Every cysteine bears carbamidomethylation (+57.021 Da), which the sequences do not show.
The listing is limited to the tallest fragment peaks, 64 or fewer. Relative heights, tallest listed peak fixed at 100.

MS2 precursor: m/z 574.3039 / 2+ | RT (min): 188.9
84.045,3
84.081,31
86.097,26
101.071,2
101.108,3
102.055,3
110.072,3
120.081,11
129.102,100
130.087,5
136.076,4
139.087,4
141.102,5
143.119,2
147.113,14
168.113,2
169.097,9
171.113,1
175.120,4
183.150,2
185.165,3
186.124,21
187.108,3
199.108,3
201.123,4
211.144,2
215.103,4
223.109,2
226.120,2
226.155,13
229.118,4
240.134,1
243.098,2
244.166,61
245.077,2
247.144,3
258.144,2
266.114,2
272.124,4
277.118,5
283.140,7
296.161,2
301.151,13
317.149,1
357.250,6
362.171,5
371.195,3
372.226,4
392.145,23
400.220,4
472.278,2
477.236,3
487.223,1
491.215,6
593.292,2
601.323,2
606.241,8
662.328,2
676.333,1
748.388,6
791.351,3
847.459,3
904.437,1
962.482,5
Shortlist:
  GKDVFEDIPK 99%
Elemental formula: C52H82N12O17; Calculated monoisotopic mass: 1146.5921 Da; Share of listed intensity explained: 86%; Bond coverage: 8 of 9; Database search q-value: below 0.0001; From protein: Microtubule-associated protein (MAP2, A0ABI7YUH5); Location: 457-466; Observed mass: 1146.593 Da; Order not fixed by the main ion series: G1-K2
Peak labels: immonium E-H2O at 84.045, immonium K-NH3 at 84.081, immonium L/I at 86.097, immonium K at 101.108, immonium E at 102.055, immonium F at 120.081, y1-H2O at 129.102, y1-NH3 at 130.087, y1 at 147.113, b2-H2O at 168.113, b2-NH3 at 169.097, internal-IP-CO at 183.150, b2 at 186.124, internal-DV-CO at 187.108, internal-DI-CO at 201.123, internal-IP at 211.144, internal-DV at 215.103, y2-H2O at 226.155, internal-DI at 229.118, y2 at 244.166, internal-ED at 245.077, internal-VF at 247.144, internal-FE at 277.118, b3-H2O at 283.140, b3 at 301.151, y3 at 357.250, internal-DVF at 362.171, a4 at 372.226, internal-FED at 392.145, b4 at 400.220, y4 at 472.278, internal-DVFE at 491.215, y5 at 601.323, b6 at 676.333, y6 at 748.388, b7 at 791.351, y7 at 847.459, b8 at 904.437, y8 at 962.482

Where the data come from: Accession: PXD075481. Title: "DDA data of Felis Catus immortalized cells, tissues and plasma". Sample from Felis catus. The enzyme used for digestion was trypsin. Precursors were fragmented using HCD; instrument: Q Exactive HF.